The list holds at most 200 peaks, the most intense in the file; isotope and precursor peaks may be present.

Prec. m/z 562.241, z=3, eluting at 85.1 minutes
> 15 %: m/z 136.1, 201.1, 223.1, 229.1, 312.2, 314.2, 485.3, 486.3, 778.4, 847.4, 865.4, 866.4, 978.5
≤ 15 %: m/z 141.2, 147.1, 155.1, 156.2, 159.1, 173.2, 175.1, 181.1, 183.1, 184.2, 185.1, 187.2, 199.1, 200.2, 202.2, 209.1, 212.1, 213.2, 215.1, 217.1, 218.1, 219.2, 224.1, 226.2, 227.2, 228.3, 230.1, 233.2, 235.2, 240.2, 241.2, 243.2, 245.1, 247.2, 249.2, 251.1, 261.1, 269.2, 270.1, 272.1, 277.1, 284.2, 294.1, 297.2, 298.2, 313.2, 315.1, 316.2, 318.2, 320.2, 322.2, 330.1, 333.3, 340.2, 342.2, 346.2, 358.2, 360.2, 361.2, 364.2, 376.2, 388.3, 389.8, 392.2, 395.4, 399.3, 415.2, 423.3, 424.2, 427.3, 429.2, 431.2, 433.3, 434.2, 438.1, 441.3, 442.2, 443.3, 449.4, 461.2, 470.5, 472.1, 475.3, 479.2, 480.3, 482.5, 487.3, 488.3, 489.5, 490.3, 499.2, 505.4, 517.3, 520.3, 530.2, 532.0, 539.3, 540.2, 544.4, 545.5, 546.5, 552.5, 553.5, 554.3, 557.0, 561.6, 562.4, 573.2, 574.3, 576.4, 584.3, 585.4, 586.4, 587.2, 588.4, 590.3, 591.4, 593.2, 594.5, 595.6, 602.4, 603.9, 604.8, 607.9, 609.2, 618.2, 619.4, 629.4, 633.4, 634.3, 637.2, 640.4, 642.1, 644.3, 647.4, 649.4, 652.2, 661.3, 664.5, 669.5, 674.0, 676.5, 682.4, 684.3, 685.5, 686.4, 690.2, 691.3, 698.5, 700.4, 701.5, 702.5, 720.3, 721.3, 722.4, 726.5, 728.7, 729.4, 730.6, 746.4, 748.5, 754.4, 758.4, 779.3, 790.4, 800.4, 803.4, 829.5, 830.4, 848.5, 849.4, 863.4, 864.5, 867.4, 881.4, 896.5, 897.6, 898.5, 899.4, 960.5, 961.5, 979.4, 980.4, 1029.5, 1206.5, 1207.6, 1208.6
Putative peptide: DLSYC(+125.05)LSGMYDHR
Estimated confidence: 0.99
Monoisotopic mass: 1683.7021 Da | Matched intensity: 32% | Neutral mass: 1683.701 Da | Order taken from the database: D1-L2, Y10-D11
Assigned peaks: Y immonium at 136.1, y1 at 175.1, a2 at 201.1, b2 at 229.1, y2 at 312.2, b3 at 316.2, y7²⁺ at 433.3, b4 at 479.2, y4 at 590.3, y4 isotope at 591.4, y9²⁺ at 603.9, y5 at 721.3, y6 at 778.4, y6 isotope at 779.3, y7 at 865.4, y7 isotope at 866.4, y8 at 978.5, y8 isotope at 979.4, y9 at 1206.5, y9 isotope at 1207.6

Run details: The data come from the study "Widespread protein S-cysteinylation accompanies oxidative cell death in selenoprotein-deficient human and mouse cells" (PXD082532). Organisms in this study: Homo sapiens and Mus musculus. Sample conditions: extract: in-gel tryptic digest. Protease: trypsin. Mass spectrometer Orbitrap Fusion Lumos, fragmentation HCD. Fragment m/z values are accurate only to about 0.5.